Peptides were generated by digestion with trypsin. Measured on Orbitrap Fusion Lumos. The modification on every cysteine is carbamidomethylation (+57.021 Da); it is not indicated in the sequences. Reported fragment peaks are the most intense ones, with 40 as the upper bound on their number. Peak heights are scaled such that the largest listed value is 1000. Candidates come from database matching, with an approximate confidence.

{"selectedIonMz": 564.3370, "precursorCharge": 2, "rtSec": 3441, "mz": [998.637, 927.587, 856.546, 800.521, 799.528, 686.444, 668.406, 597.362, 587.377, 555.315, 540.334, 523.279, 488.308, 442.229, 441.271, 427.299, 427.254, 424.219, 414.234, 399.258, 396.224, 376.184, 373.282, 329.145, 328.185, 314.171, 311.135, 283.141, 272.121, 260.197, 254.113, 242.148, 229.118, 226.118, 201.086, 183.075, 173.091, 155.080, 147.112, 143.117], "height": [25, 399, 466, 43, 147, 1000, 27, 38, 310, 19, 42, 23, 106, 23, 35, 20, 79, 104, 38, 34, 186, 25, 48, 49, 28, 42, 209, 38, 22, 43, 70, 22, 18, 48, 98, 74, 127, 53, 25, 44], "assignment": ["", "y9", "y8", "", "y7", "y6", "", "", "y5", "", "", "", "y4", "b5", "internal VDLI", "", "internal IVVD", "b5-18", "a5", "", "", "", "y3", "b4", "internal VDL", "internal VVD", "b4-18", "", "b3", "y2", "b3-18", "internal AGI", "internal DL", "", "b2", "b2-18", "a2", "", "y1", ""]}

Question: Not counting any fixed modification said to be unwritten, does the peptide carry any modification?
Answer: None.

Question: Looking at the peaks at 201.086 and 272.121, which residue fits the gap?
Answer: A difference of 71.035 is observed; it matches alanine (A), residue mass 71.037.

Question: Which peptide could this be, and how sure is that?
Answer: {"EAAGIVVDLIK": "99%"}

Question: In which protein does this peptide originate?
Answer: RuvB-like helicase 1 (pont, Q9VH07), residues 47 to 57.

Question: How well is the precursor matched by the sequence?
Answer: The calculated m/z is 564.3372, so the error is -0.3 ppm.